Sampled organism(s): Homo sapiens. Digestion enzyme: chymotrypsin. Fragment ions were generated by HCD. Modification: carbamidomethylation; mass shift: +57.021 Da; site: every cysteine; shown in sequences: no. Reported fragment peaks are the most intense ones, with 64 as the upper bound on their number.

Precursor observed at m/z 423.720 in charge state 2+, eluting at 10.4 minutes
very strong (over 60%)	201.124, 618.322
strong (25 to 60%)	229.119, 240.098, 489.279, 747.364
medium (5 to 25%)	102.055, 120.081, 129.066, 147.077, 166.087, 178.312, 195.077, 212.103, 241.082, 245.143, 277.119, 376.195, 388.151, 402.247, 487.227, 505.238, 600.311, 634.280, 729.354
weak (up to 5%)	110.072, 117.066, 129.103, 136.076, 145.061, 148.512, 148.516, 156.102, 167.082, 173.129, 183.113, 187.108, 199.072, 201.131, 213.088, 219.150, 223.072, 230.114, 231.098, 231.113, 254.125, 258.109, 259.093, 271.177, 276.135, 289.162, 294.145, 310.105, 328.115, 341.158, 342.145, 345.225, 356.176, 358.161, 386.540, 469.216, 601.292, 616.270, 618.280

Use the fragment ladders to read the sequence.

Since the precursor at m/z 423.720 has charge 2+, its neutral mass is 845.425 Da.

y ions: C-terminus first, starting mass water plus a proton (19.018):
y? 345.225: +326.207 = a gap of unknown composition
y? 402.247: +57.022 = G
y? 489.279: +87.032 = S
y? 618.322: +129.043 = E
y? 747.364: +129.042 = E
Between the last y ion and the whole peptide (MH+): 99.07 = V

b series, reading in from the N-terminus, initial value a proton (1.007):
b2 229.119: +228.112 = perhaps D + L/I, or E + V, or M + P (order unknown)
b3 358.161: +129.042 = E

Reading, N- to C-terminus: VEESG(326.207 Da) (unresolved stretches are given as masses).

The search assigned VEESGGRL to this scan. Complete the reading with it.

326.207 = GRL (calculated 326.207)
Peptide mass: 845.424 Da (calculated).

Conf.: 0.99
Annotated peaks: 345.225 (y3 +GRL), 402.247 (y4 +G), 489.279 (y5 +S), 245.143 (y5++), 618.322 (y6 +E), 747.364 (y7 +E), 229.119 (b2 +VE), 358.161 (b3 +E), 271.177 (y2-NH3), 600.311 (y6-H2O), 601.292 (y6-NH3), 729.354 (y7-H2O), 201.124 (a2), 117.066 (internal-SG-CO), 145.061 (internal-SG), 231.098 (internal-EE-CO), 241.082 (internal-EE-H2O), 259.093 (internal-EE), 102.055 (E immonium)